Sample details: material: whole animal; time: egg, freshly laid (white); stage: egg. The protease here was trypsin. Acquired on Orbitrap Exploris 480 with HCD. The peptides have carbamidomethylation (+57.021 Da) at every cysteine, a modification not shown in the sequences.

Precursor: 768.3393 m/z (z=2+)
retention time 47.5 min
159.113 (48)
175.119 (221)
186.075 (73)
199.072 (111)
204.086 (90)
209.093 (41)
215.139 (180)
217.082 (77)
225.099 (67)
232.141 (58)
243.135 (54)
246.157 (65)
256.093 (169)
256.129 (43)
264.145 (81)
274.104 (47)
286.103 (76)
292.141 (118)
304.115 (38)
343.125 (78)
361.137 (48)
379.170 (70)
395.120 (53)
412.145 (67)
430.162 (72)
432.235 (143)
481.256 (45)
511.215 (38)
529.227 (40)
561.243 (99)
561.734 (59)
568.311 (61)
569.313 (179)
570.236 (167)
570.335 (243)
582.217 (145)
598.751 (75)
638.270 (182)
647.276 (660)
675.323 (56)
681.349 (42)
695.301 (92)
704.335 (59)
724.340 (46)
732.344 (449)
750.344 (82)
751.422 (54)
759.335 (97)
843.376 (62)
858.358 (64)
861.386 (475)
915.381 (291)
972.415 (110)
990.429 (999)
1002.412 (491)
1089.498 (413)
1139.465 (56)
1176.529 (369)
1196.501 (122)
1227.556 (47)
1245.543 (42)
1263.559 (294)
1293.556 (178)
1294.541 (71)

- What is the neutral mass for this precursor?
  It comes to 1534.664 Da, via (m/z − 1.00728) × 2.

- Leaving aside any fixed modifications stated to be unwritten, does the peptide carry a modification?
  No, none.

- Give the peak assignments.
  647.276 → y11++
1002.412 → y8
915.381 → y7
175.119 → y1
638.270 → y11-H2O++
215.139 → a2
1293.556 → y11
570.236 → y9++
582.217 → y4
1196.501 → y10
292.141 → internal PGH
561.243 → y9-H2O++
759.335 → parent-H2O++
695.301 → y5
598.751 → y10++
379.170 → internal PGHS
858.358 → y6
561.734 → y9-NH3++
1139.465 → y9
243.135 → b2

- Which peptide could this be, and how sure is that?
  ELPGHSGYLSCCR
Est. probability: 0.99
Likely interfering peptide: GSESSVEEGNEWAR/2 at m/z 768.83, with y2 246.157, b3 274.104, b4 361.137, y3 432.235, y5 675.323, y6 732.344, y7 861.386, y8 990.429, y9 1089.498, y10 1176.529, y11 1263.559